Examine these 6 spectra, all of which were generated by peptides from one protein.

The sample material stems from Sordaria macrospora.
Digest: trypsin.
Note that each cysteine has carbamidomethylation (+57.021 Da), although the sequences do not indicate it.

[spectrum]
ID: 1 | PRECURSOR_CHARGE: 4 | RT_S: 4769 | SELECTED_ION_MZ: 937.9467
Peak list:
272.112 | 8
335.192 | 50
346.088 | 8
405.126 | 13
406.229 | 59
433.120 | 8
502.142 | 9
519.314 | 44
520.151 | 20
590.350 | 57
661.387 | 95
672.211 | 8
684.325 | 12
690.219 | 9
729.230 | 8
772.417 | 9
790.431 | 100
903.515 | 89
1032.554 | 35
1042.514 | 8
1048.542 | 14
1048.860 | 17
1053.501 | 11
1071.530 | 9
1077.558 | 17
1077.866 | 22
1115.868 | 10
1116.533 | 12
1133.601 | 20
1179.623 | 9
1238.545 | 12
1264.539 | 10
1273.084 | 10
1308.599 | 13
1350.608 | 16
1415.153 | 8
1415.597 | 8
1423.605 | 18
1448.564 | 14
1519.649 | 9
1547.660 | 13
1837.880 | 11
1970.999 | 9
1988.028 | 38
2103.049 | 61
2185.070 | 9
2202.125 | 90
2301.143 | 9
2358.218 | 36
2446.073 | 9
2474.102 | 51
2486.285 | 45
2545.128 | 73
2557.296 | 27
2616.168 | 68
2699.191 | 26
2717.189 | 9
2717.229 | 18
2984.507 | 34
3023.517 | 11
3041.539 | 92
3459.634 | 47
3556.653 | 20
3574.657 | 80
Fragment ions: 335.192 y3, 346.088 int(DDD), 405.126 b4, 406.229 y4, 433.120 int(SDDD), 502.142 b5-H2O, 519.314 y5, 520.151 b5, 590.350 y6, 661.387 y7, 690.219 b7-H2O, 772.417 y8-H2O, 790.431 y8, 903.515 y9, 1032.554 y10, 1133.601 y11, 1179.623 y23++, 1264.539 b26-NH3++, 1273.084 b26++, 1308.599 b27++, 1350.608 b28-NH3++, 1448.564 b16, 1519.649 a17, 1547.660 b17, 1970.999 y19-NH3, 1988.028 y19, 2103.049 y20, 2185.070 y21-NH3, 2202.125 y21, 2358.218 y23, 2474.102 b25, 2486.285 y25, 2545.128 b26, 2557.296 y26, 2616.168 b27, 2699.191 b28-H2O, 2717.229 b28, 2984.507 y30, 3023.517 y31-H2O, 3041.539 y31, 3459.634 y35, 3556.653 y36-H2O, 3574.657 y36
Sequence: SSDDDSTGPSDKAGAGVVDQALRDEAATELEAAIASTK, probability 0.99

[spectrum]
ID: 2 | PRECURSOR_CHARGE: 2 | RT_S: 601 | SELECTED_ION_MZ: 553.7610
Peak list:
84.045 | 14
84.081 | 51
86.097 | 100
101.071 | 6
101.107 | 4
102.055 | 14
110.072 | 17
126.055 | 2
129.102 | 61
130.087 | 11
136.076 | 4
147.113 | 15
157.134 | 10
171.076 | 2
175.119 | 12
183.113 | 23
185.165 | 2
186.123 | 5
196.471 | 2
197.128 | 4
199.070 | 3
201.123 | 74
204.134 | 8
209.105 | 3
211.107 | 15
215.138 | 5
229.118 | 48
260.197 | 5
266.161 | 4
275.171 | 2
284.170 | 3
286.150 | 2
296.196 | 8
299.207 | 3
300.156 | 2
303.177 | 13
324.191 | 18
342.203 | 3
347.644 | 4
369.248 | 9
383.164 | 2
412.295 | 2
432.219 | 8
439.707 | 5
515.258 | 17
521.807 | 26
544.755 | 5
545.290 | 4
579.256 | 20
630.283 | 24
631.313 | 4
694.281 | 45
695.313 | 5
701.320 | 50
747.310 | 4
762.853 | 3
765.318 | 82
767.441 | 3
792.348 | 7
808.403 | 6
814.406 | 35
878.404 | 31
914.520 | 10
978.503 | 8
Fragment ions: 84.045 imm. E-H2O, 86.097 imm. L/I, 101.071 imm. Q, 102.055 a1, 175.119 y1, 201.123 a2, 211.107 b2-H2O, 229.118 b2, 286.150 y2-NH3, 300.156 int(IAD), 303.177 y2, 324.191 b3-H2O, 342.203 b3, 347.644 y5++, 383.164 y6++, 432.219 y3, 439.707 y7++, 515.258 y4-CH4SO, 544.755 p-H2O++, 579.256 y4, 630.283 y5-CH4SO, 694.281 y5, 701.320 y6-CH4SO, 747.310 y6-H2O, 765.318 y6, 814.406 y7-CH4SO, 878.404 y7
Sequence: EVIADM(ox)EQR, probability 0.99

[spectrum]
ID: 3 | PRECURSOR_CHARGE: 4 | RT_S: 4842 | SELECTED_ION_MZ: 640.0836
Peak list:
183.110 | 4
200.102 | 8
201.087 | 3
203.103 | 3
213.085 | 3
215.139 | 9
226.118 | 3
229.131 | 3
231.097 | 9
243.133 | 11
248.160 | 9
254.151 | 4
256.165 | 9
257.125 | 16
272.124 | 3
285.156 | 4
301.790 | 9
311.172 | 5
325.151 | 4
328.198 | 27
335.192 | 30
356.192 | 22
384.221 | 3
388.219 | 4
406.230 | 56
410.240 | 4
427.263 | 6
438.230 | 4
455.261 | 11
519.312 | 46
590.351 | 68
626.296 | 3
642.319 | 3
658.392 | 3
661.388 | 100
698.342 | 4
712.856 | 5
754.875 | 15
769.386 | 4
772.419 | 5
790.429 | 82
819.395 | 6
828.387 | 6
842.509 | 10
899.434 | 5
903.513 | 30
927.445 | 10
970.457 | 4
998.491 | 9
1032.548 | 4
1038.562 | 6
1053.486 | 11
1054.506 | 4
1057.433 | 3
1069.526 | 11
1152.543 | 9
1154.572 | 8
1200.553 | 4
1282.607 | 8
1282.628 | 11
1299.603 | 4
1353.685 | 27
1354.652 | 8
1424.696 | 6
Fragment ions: 200.102 b3, 201.087 int(EA), 203.103 int(TE-CO), 213.085 int(TE-H2O), 215.139 int(EL-CO), 229.131 a4, 231.097 int(TE), 243.133 int(EL), 248.160 y2, 256.165 int(GVV), 257.125 b4, 272.124 int(EAA), 285.156 int(GAGV), 328.198 a5, 335.192 y3, 356.192 b5, 388.219 y4-H2O, 406.230 y4, 427.263 a6, 455.261 b6, 519.312 y5, 590.351 y6, 661.388 y7, 698.342 b8, 712.856 b15++, 754.875 b16-NH3++, 769.386 b9, 772.419 y8-H2O, 790.429 y8, 819.395 b17-NH3++, 903.513 y9, 1032.548 y10, 1038.562 b11, 1282.628 b13, 1353.685 b14, 1424.696 b15
Sequence: AGAGVVDQALRDEAATELEAAIASTK, probability 0.99

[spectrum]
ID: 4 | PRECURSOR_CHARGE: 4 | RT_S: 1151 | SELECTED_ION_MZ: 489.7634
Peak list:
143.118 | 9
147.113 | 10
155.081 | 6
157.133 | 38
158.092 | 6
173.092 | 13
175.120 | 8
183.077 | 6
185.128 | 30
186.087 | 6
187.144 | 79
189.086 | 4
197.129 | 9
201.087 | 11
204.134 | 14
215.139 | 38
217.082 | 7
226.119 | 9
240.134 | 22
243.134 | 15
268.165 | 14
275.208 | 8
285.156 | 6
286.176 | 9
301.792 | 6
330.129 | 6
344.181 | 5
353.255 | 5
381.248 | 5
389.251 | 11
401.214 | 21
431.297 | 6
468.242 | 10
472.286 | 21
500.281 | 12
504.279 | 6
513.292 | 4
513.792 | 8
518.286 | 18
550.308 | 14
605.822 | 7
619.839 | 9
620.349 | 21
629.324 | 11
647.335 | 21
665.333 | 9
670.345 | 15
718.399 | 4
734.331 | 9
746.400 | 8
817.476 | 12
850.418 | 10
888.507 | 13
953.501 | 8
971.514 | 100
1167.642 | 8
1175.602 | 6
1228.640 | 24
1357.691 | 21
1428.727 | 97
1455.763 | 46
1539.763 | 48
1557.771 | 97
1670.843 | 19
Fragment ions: 147.113 y1, 155.081 int(AT-H2O), 157.133 a2, 173.092 int(AT), 183.077 int(EA-H2O), 185.128 b2, 187.144 int(TL-CO), 197.129 int(TL-H2O), 201.087 int(EA), 204.134 y2, 215.139 int(TL), 226.119 int(PQ), 243.134 int(LE), 268.165 b3-H2O, 286.176 b3, 330.129 int(EAE), 344.181 int(TLE), 381.248 b4-H2O, 389.251 y4, 500.281 y5-H2O, 518.286 y5, 550.308 y10++, 605.822 b11++, 629.324 y6-H2O, 647.335 y6, 670.345 y12-H2O++, 746.400 y7, 953.501 y9-H2O, 971.514 y9, 1228.640 y11, 1357.691 y12, 1428.727 y13, 1539.763 y14-H2O, 1557.771 y14, 1670.843 y15
Sequence: LATLEAEEKPQVEEGKGK, probability 0.99
Apparently also in the isolation window: SKNAVSEAAAHAVEASGVKK (4+), giving 275.208 y2, 401.214 b4, 431.297 y4, 817.476 y8, 888.507 y9, 1167.642 y12

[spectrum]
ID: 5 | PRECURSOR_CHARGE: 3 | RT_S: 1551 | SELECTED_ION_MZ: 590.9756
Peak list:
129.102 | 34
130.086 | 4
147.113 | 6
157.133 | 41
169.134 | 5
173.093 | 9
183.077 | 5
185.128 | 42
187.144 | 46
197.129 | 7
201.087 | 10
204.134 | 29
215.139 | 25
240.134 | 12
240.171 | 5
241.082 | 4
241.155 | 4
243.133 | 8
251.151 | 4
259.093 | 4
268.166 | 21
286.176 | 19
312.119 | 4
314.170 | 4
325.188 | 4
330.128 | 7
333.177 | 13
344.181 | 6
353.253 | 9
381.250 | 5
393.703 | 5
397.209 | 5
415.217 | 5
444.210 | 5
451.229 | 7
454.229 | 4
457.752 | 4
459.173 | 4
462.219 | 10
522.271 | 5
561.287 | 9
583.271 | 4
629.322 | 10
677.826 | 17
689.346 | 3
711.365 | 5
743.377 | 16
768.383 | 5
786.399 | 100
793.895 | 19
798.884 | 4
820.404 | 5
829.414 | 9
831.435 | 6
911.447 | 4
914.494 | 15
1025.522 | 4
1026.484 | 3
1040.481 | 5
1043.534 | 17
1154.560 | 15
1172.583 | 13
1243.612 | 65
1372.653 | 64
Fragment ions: 129.102 y1-H2O, 130.086 y1-NH3, 147.113 y1, 157.133 a2, 173.093 int(AT), 183.077 int(EA-H2O), 185.128 b2, 187.144 int(TL-CO), 197.129 int(TL-H2O), 201.087 int(EA), 204.134 y2, 215.139 int(TL), 241.082 int(EE-H2O), 243.133 int(LE), 259.093 int(EE), 268.166 b3-H2O, 286.176 b3, 312.119 int(EAE-H2O), 314.170 int(LEA), 325.188 int(PQV), 330.128 int(EAE), 333.177 y3, 344.181 int(TLE), 381.250 b4-H2O, 393.703 y7++, 415.217 int(ATLE), 444.210 y4-H2O, 454.229 int(PQVE), 457.752 y8++, 459.173 int(EAEE), 462.219 y4, 522.271 y9++, 561.287 y5, 583.271 int(PQVEE), 677.826 y12-H2O++, 689.346 y6, 711.365 b13-NH3++, 743.377 y13++, 768.383 y7-H2O, 786.399 y7, 793.895 y14++, 820.404 y15-H2O++, 829.414 y15++, 914.494 y8, 1025.522 y9-H2O, 1043.534 y9, 1154.560 y10-H2O, 1172.583 y10, 1243.612 y11, 1372.653 y12
Sequence: LATLEAEEKPQVEEGK, probability 0.99

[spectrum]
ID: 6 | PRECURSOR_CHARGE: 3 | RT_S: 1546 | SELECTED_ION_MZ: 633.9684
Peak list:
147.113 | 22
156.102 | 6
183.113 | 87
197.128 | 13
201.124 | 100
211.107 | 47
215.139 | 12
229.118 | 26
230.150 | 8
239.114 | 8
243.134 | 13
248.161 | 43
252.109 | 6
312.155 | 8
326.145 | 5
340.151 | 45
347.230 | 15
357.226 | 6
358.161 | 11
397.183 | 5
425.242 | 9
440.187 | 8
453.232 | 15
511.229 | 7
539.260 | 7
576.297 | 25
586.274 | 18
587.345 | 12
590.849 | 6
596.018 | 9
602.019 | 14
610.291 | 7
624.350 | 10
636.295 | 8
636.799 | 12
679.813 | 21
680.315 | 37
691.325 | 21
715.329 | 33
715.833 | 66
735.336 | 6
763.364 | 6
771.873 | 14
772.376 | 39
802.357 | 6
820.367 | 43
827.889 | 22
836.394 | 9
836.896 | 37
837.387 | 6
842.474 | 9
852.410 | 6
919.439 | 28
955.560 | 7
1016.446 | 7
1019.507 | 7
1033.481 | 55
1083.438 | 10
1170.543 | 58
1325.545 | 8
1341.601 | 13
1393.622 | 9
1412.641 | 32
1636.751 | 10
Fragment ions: 147.113 y1, 201.124 a2, 211.107 b2-H2O, 215.139 int(EL-CO), 229.118 b2, 230.150 y2-H2O, 239.114 int(TH), 243.134 int(EL), 248.161 y2, 252.109 int(HN), 326.145 int(STH), 340.151 b3-H2O, 347.230 y3, 358.161 b3, 397.183 int(ASTH), 440.187 int(STHN), 453.232 b4-H2O, 576.297 y5, 636.295 y11++, 679.813 y12++, 691.325 y6, 715.329 y13++, 763.364 y14-NH3++, 771.873 y14++, 802.357 y7-H2O, 820.367 y7, 827.889 y15-NH3++, 836.394 y15++, 919.439 y8, 1016.446 y9-NH3, 1033.481 y9, 1170.543 y10, 1341.601 y12-NH3
Sequence: EVELASTHNVEDNDVTK, probability 0.99

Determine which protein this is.
Tetratricopeptide SHNi-TPR domain-containing protein (SMACR_07816, A0A8S8ZRA2).

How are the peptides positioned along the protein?
LATLEAEEKPQVEEGK (217-232), LATLEAEEKPQVEEGKGK (217-234), SSDDDSTGPSDKAGAGVVDQALRDEAATELEAAIASTK (319-356), AGAGVVDQALRDEAATELEAAIASTK (331-356), EVELASTHNVEDNDVTK (363-379), EVIADMEQR (387-395).

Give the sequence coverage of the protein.
The covered part amounts to 82 of 472 residues (17%).